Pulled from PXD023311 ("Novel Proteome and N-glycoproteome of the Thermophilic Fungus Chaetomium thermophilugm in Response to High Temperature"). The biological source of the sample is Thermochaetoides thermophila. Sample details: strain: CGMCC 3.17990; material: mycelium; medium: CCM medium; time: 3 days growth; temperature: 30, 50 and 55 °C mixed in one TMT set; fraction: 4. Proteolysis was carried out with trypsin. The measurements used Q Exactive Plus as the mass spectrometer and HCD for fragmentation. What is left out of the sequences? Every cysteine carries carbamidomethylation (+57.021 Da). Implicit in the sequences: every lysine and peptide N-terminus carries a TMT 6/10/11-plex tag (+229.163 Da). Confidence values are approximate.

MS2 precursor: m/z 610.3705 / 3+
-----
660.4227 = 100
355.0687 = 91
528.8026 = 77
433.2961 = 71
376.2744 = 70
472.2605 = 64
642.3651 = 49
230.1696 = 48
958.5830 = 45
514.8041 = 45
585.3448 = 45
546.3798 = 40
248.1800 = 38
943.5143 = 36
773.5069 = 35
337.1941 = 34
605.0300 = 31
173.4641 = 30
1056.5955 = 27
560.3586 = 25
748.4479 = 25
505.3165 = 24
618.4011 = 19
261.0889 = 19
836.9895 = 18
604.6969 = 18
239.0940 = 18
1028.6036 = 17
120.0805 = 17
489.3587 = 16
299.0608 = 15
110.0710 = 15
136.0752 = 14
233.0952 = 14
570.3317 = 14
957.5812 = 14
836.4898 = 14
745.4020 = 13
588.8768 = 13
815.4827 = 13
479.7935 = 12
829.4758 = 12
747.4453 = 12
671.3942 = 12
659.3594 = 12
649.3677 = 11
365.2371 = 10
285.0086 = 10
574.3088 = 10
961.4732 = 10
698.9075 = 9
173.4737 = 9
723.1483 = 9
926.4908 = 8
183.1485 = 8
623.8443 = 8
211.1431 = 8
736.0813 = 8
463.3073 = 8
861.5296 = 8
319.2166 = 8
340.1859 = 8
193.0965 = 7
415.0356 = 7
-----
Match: TRADGVNIINLGK
Chance of being right: 0.99
Precursor mass error: -2.2 ppm
Intensity explained: 51%
Cleavages seen: 8 of 12
Taxon: Chaetomium thermophilum
Precursor neutral mass: 1828.090 Da
Residues the ladder does not order: T1-D4, G5-V6
Fragment ions:
- 376.2744: y1
- 433.2961: y2
- 546.3798: y3
- 660.4227: y4
- 773.5069: y5
- 337.1941: b4(2+)
- 829.4758: b6
- 943.5143: b7
- 472.2605: b7(2+)
- 1056.5955: b8
- 528.8026: b8(2+)
- 585.3448: b9(2+)
- 642.3651: b10(2+)
- 698.9075: b11(2+)
- 926.4908: b7-NH3
- 1028.6036: a8
- 604.6969: prec-NH3(3+)
- 230.1696: whole tag
- 605.0300: prec-NH3(3+) M+1